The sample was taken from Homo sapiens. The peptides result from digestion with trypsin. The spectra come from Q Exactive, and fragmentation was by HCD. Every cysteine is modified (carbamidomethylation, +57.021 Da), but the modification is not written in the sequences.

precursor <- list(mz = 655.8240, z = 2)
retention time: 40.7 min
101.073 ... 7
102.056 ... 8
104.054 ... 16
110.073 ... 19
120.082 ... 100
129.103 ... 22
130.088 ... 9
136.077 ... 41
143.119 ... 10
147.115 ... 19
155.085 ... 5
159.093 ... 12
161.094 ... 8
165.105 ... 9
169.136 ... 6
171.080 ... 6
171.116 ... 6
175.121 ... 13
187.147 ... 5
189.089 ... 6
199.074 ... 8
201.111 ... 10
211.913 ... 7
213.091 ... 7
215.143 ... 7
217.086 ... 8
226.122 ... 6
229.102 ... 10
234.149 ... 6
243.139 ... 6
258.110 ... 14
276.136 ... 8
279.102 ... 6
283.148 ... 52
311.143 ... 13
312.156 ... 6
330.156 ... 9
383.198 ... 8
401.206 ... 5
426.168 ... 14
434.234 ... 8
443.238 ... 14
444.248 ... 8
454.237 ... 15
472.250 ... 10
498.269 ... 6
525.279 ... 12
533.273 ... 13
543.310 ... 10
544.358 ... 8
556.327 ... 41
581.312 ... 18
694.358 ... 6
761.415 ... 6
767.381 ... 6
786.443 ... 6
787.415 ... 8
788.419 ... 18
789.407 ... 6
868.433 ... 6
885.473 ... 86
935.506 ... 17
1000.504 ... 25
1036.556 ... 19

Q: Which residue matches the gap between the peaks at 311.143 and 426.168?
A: A difference of 115.025 is observed; it matches aspartate (D), residue mass 115.027.

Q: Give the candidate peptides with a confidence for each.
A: FYDPMTPVNAR (confidence 0.99)

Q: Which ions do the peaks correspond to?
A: {"imm(F)": 120.082, "y8+": 885.473, "a2+": 283.148, "imm(Y)": 136.077, "y5+": 556.327, "y9+": 1000.504, "y7+": 788.419, "imm(M)": 104.054, "b3+": 426.168, "y8++": 443.238, "y1+": 175.121, "b2+": 311.143, "int(PM)": 229.102, "y8-H2O++": 434.234, "int(DP)": 213.091, "int(YD)": 279.102}

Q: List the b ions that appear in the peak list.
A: b2 and b3.

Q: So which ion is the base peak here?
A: The identity of the m/z 120.082 peak is imm(F): the immonium ion of phenylalanine.